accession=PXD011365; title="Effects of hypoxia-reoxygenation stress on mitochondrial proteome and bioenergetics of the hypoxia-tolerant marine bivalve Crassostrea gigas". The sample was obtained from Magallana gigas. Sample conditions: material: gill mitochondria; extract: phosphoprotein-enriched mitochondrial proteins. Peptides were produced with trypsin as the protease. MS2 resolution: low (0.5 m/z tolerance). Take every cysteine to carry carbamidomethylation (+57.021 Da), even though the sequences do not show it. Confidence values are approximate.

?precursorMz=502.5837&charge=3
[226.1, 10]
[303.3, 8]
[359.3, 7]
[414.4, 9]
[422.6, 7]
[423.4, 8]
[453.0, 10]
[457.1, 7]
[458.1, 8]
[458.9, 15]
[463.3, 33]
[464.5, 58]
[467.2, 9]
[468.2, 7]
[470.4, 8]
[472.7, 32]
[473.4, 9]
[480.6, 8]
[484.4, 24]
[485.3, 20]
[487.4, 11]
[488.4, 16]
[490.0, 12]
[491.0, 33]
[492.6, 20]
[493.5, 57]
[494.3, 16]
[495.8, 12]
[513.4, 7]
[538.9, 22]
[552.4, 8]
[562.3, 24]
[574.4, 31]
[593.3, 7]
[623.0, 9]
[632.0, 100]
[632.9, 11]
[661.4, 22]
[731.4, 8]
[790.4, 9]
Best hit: DKDATGKEVVCGAR - secure
Modified residues: only the fixed ones; Elemental formula: C60H104N20O23S; Error: -0.7 ppm; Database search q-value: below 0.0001
Explained peaks:
[226.1, 10] = b2-H2O
[303.3, 8] = y3
[359.3, 7] = b3
[414.4, 9] = b8-H2O 2+
[422.6, 7] = unknown
[423.4, 8] = b8 2+
[453.0, 10] = unknown
[457.1, 7] = unknown
[458.1, 8] = unknown
[458.9, 15] = unknown
[463.3, 33] = y4
[464.5, 58] = y13 3+
[467.2, 9] = unknown
[468.2, 7] = unknown
[470.4, 8] = unknown
[472.7, 32] = b9 2+
[473.4, 9] = unknown
[480.6, 8] = unknown
[484.4, 24] = unknown
[485.3, 20] = unknown
[487.4, 11] = unknown
[488.4, 16] = y9 2+
[490.0, 12] = unknown
[491.0, 33] = unknown
[492.6, 20] = unknown
[493.5, 57] = unknown
[494.3, 16] = unknown
[495.8, 12] = unknown
[513.4, 7] = unknown
[538.9, 22] = y10 2+
[552.4, 8] = unknown
[562.3, 24] = y5
[574.4, 31] = y11 2+
[593.3, 7] = b11-H2O 2+
[623.0, 9] = unknown
[632.0, 100] = y12 2+
[632.9, 11] = unknown
[661.4, 22] = y6
[731.4, 8] = unknown
[790.4, 9] = y7